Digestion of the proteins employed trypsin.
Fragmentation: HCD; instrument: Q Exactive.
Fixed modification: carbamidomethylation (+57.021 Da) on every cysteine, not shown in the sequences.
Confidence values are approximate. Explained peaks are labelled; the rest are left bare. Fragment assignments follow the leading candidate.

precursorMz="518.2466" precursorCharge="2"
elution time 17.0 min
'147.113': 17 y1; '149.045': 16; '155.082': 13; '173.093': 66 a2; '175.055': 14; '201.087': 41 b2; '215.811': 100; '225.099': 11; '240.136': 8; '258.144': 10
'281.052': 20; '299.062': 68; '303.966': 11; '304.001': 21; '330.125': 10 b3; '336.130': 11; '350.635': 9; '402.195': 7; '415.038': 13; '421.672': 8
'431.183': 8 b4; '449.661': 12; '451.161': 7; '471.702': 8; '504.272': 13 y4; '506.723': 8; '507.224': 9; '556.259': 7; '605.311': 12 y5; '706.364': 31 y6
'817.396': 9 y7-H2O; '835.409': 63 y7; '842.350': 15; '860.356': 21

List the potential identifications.
AEETTEEVK [0.99]

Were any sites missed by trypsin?
None were missed.

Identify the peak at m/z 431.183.
m/z: 431.183 | Ion: b4 | Description: the first 4 residues (AEET), charge 1+

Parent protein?
peptidylprolyl isomerase (FKBP7, F6RD06), residues 28 to 36.